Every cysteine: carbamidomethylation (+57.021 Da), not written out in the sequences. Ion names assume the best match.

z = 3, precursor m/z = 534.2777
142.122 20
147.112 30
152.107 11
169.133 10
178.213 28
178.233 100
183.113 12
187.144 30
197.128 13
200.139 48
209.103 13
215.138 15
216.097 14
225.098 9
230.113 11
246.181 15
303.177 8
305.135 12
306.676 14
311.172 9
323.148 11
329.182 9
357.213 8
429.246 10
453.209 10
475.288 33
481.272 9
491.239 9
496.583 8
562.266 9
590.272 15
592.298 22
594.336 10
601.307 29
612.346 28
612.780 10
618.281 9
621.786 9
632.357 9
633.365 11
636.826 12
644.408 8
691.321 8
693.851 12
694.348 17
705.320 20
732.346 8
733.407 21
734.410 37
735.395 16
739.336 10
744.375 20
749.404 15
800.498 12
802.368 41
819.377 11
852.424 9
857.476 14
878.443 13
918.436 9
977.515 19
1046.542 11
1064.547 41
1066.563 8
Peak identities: {"147.112": "y(1)+", "246.181": "y(2)+", "475.288": "y(4)+", "612.346": "y(5)+", "306.676": "y(5)++", "749.404": "y(6)+", "878.443": "y(7)+", "977.515": "y(8)+", "1064.547": "y(9)+", "601.307": "y(10)++", "636.826": "y(11)++", "693.851": "y(12)++", "744.375": "y(13)++", "496.583": "y(13)+++", "215.138": "b(2)+", "329.182": "b(3)+", "852.424": "b(8)+", "357.213": "y(3)-NH3+", "594.336": "y(5)-H2O+", "1046.542": "y(9)-H2O+", "592.298": "y(10)-H2O++", "197.128": "b(2)-H2O+", "311.172": "b(3)-H2O+", "187.144": "a(2)+", "323.148": "NAH internal", "453.209": "HSVE internal", "694.348": "y(12)++ M+1"}
What it could be:
* LTNAHSVEHHTQVK, probability 99%
PTMs: none | Elemental formula: C68H109N23O22 | Calculated mass: 1599.8118 Da | Error: -0.3 ppm | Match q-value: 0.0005 | Order taken from the database: T11-Q12

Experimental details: This one is from Arabidopsis thaliana. Recorded for this sample: strain: Col-0; method: IP-MS, 140 min gradient, Orbitrap. The digestion used trypsin. The method of fragmentation was HCD.